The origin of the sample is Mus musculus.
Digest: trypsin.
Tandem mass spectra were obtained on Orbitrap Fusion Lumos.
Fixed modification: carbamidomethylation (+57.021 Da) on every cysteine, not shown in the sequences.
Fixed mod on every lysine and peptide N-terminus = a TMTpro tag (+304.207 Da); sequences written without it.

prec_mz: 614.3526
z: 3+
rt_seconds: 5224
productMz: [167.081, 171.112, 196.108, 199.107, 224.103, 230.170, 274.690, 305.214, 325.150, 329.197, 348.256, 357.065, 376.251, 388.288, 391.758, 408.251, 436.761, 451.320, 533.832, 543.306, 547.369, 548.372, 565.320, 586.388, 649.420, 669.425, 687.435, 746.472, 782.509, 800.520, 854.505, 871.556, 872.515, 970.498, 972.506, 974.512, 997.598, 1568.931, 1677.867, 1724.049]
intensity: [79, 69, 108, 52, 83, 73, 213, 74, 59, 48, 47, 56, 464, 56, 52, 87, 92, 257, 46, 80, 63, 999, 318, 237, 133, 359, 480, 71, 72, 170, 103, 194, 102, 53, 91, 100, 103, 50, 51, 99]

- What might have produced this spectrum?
  APLTLAGS(ph)PTPK [0.99]

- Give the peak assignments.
  internal-PT-CO 171.112
internal-PT 199.107
y2++ 274.690
intact tag 305.214
a1 348.256
b1 376.251
y5-H3PO4++ 408.251
y6-H3PO4++ 436.761
y1 451.320
y2 548.372
b3 586.388
y3 649.420
b4-H2O 669.425
b4 687.435
y4 746.472
b5-H2O 782.509
b5 800.520
b6 871.556
y6-H3PO4 872.515
y6 970.498
b8-H3PO4 997.598

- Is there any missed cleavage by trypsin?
  It has none.

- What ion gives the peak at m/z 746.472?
  The ion y4 gives the peak at m/z 746.472; it corresponds to the last 4 residues (PTPK), charge 1+.

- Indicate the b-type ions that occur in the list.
  b1, b3, b4, b5 and b6.